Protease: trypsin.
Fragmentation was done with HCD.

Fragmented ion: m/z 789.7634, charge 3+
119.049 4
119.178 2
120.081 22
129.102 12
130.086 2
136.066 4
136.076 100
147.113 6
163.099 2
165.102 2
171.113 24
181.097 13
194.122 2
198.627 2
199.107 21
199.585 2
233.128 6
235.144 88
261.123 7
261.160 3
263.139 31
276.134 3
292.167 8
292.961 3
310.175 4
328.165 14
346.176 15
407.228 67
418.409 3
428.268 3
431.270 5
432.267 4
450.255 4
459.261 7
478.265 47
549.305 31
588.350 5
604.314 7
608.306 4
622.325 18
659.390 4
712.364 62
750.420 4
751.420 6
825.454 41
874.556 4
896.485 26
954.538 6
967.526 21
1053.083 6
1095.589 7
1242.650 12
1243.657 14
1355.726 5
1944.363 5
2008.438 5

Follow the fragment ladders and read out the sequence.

The precursor sits at m/z 789.7634 with charge 3+, so the neutral mass is 2366.268 Da.

We read the y series from the C-terminus, starting from water plus a proton (19.018):
y1 147.113: +128.095 = K
y2 310.175: +163.062 = Y
y3 407.228: +97.053 = P
y4 478.265: +71.037 = A
y5 549.305: +71.040 = A
y6 712.364: +163.059 = Y
y7 825.454: +113.090 = L/I
y8 896.485: +71.031 = A
y9 967.526: +71.041 = A
y10 1095.589: +128.063 = Q
y11 1242.650: +147.061 = F
y12 1355.726: +113.076 = L/I
Last y ion to whole peptide (MH+): 1011.55 = an unassigned stretch

So far the sequence reads <1011.55>LFQAALYAAPYK, with masses in place of the unread parts. Leu and Ile weigh the same, so both are written L.

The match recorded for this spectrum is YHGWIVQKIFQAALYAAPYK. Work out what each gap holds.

- YHGWIVQK: calculated 1011.529, observed 1011.55
The peptide's calculated mass is 2366.258 Da.

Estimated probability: 90%
Peak identities: 136.076 [imm(Y)], 407.228 [y3], 712.364 [y6], 478.265 [y4], 825.454 [y7], 549.305 [y5], 896.485 [y8], 120.081 [imm(F)], 967.526 [y9], 1243.657 [y11+i], 129.102 [y1-H2O], 1242.650 [y11], 292.167 [y2-H2O], 1095.589 [y10], 261.123 [PY internal], 233.128 [PY-CO internal], 147.113 [y1], 1355.726 [y12], 310.175 [y2], 276.134 [FQ internal], 261.160 [IF internal], 130.086 [y1-NH3]